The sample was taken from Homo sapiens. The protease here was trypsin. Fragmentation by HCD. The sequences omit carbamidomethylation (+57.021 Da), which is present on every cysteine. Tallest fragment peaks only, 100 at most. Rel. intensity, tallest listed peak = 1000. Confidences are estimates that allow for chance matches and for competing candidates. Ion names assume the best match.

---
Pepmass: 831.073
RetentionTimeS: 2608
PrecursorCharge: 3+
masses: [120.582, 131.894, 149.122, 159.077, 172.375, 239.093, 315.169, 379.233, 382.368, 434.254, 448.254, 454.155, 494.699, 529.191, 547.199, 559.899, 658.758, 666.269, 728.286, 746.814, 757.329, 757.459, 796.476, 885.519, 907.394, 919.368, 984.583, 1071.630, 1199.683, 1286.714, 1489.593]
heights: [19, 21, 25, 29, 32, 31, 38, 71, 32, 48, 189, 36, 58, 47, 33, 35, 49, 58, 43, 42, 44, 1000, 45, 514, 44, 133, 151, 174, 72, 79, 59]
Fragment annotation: int. SA (159.077); int. SVQ (315.169); y7++ (379.233); y8-H2O++ (434.254); y4 (448.254); b6-H2O (529.191); b6 (547.199); y7 (757.459); y8 (885.519); b10 (919.368); y9 (984.583); y10 (1071.630); y12 (1199.683); y13 (1286.714); b17-H2O (1489.593)
Possible identities: {"ESSADGADSVSAQSGASVQPLVSSVR": "very likely, 90%"}
Matched intensity: 81%
Bond coverage: 9 of 25
From protein: E3 ubiquitin-protein ligase RNF146 (RNF146, Q9NTX7)
Residues: 195-220
Neutral mass: 2490.197 Da